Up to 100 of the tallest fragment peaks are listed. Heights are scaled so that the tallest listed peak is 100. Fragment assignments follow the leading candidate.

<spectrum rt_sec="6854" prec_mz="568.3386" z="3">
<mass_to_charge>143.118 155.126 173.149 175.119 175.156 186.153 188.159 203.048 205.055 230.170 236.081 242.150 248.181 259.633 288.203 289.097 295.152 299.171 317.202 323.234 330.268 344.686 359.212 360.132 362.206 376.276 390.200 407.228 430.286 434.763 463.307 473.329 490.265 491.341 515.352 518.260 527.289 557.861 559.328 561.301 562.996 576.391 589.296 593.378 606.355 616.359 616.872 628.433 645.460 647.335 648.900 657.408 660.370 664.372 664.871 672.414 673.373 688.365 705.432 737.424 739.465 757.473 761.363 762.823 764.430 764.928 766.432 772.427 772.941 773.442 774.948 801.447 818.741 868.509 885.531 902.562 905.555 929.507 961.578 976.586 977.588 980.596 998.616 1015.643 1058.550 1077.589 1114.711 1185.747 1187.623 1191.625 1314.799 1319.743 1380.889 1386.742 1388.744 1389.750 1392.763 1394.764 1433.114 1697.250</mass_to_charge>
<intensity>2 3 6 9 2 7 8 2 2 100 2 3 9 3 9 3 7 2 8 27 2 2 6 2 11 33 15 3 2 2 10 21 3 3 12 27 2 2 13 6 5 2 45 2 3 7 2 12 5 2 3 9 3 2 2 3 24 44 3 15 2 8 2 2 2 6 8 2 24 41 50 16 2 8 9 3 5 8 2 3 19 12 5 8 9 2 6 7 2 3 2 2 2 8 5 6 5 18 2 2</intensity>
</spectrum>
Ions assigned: 376.28 = y1 | 645.46 = y3 | 323.23 = y3++ | 902.56 = y5 | 1015.64 = y6 | 1114.71 = y7 | 557.86 = y7++ | 1185.75 = y8 | 593.38 = y8++ | 657.41 = y9++ | 390.20 = b1 | 518.26 = b2 | 589.30 = b3 | 688.37 = b4 | 801.45 = b5 | 929.51 = b6 | 1058.55 = b7 | 664.37 = b9++ | 515.35 = y2-NH3 | 628.43 = y3-NH3 | 757.47 = y4-NH3 | 885.53 = y5-NH3 | 998.62 = y6-NH3 | 648.90 = y9-NH3++ | 362.21 = a1 | 490.27 = a2 | 561.30 = a3 | 660.37 = a4 | 299.17 = QAV internal | 527.29 = QELR internal | 230.17 = whole tag | 664.87 = b9++ M+1
Putative peptide: [+229.1629]-C[+57.0215]QAVIQELRK[+229.1629] - very strong, 99%
Modified residues: a TMT 6/10/11-plex tag on the N-terminus, carbamidomethylation on C1 and a TMT 6/10/11-plex tag on K10; Elemental formula: C68[13C]8H133N19[15N]2O20S; Theoretical neutral mass: 1701.9966 Da; Share of listed intensity explained: 49%; Bonds covered: 8 of 9; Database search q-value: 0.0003; Source protein: Cx9C motif-containing protein 4 (CMC4, P56277); Precursor neutral mass: 1701.994 Da

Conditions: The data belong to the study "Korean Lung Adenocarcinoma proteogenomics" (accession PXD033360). The sample analysed here came from Homo sapiens. Recorded for this sample: material: lung tissue; clinical group: never-smoker lung adenocarcinoma without EGFR or ALK alteration; extract: tryptic peptides, high-pH reversed-phase fraction, global proteome; fraction: 5. The digest was prepared with trypsin. The instrument was Q Exactive, and the fragmentation method was HCD.